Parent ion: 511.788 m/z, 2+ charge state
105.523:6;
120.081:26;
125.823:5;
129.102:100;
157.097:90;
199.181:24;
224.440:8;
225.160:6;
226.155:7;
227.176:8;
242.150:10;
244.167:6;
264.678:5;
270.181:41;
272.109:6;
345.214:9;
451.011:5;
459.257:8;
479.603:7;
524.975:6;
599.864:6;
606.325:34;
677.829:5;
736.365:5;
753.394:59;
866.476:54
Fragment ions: 244.167 = y2, 345.214 = y3, 459.257 = y4, 606.325 = y5, 753.394 = y6, 866.476 = y7, 157.097 = b1, 270.181 = b2, 226.155 = y2-H2O, 736.365 = y6-NH3, 129.102 = a1, 120.081 = imm F
Possible sequences:
* (carb)-ILFFNTPK [firm, 99%]
Mods: carbamylation on the N-terminus
Molecular formula: C50H75N11O12
Explained intensity: 80%
Bonds covered: 6 of 7
Observed mass: 1021.561 Da
Residues whose order the peaks leave open: P7-K8

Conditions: Source species: Homo sapiens. Experimental condition: material: cells; strain: 143B.TK- and its rho0 derivative (mixed); method: SILAC labelling, Q Exactive; silac mix: rho0 cells versus parental 143B.TK- cells. Protease for the digest: trypsin. Which fragmentation method? HCD.